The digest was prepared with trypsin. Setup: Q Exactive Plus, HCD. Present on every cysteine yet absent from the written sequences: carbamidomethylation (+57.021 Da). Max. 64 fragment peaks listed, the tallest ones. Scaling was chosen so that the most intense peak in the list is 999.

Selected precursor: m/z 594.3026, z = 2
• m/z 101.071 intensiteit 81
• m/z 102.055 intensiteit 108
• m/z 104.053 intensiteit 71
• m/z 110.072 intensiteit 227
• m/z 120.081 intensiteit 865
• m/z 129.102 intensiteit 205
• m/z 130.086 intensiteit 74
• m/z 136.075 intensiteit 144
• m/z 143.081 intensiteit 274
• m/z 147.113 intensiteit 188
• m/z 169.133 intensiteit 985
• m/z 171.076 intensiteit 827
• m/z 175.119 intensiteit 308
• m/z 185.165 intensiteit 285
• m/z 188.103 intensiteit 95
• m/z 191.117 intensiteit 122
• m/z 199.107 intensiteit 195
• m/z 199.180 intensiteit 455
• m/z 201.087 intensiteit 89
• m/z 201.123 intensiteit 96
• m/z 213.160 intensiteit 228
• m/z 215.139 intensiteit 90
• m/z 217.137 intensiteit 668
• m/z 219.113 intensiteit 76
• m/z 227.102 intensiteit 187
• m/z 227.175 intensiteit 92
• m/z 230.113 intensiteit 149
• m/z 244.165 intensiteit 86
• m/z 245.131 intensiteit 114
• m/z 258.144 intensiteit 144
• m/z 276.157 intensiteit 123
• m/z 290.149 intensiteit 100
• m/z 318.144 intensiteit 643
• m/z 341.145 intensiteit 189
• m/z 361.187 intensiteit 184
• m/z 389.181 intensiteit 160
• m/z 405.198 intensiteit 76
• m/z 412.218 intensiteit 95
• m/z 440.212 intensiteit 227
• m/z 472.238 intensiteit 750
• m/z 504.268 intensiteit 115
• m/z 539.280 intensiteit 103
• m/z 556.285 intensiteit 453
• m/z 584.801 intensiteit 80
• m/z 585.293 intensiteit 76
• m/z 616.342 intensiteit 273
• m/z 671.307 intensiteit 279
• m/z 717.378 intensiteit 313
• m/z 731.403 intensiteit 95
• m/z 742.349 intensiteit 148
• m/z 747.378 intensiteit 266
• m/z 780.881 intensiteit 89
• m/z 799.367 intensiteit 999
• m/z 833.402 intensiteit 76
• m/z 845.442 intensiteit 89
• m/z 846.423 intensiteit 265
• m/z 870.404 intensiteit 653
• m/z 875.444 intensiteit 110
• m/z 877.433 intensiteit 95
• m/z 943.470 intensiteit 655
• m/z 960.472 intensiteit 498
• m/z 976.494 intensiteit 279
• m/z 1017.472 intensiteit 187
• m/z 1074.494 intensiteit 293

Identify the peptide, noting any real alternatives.
* LMPENVVEEK, probability 0.99

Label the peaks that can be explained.
102.055 [imm. E], 104.053 [imm. M], 129.102 [y1-H2O], 130.086 [y1-NH3], 147.113 [y1], 217.137 [a2], 245.131 [b2], 258.144 [y2-H2O], 276.157 [y2], 341.145 [PEN internal], 405.198 [y3], 440.212 [PENV internal], 472.238 [y8^2], 504.268 [y4], 539.280 [PENVV internal], 585.293 [precursor-H2O^2], 717.378 [y6], 846.423 [y7], 943.470 [y8], 1074.494 [y9]